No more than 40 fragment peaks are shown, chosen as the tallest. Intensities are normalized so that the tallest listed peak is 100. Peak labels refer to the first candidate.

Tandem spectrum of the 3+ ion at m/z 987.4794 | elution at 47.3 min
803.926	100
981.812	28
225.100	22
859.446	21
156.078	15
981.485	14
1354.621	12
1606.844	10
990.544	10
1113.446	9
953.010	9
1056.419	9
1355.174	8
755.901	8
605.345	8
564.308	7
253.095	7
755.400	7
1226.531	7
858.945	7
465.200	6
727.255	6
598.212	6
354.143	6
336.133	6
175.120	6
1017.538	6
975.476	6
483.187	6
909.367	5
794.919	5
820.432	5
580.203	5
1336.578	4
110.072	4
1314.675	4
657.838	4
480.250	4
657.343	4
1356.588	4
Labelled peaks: 175.120 is y1, 605.345 is y5, 820.432 is y7, 990.544 is y9, 564.308 is y10 2+, 657.343 is y12 2+, 755.400 is y14 2+, 1606.844 is y15, 803.926 is y15 2+, 953.010 is y18 2+, 1017.538 is y19 2+, 253.095 is b2, 354.143 is b3, 483.187 is b4, 598.212 is b5, 727.255 is b6, 1056.419 is b9, 1113.446 is b10, 1226.531 is b11, 794.919 is y15-H2O 2+, 858.945 is y16-H2O 2+, 859.446 is y16-NH3 2+, 336.133 is b3-H2O, 580.203 is b5-H2O, 909.367 is b8-H2O, 1336.578 is b12-H2O, 225.100 is a2, 981.485 is parent-H2O 3+, 981.812 is parent-NH3 3+, 480.250 is int(PPVGE), 110.072 is Imm-H, 657.838 is y12 2+ isotope, 755.901 is y14 2+ isotope
Candidate: N(deam)HTEDESLEGIQPPVGEHGLNTPFSVR - very high
Molecular formula: C127H194N36O46
Mass error: +7.3 ppm
Explained intensity: 87%
Source protein: PDCD10 and GCKIII kinases-associated protein 1 (PGCKA1, Q8IY42)
Position in protein: 210-236
Species: Homo sapiens
Order taken from the database: N1-H2, S7-L8, P14-V15, G16-E17, G19-L20, N21-T22, P23-V26

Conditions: Source species: Homo sapiens. enzyme=trypsin. The peptide ions were fragmented by HCD.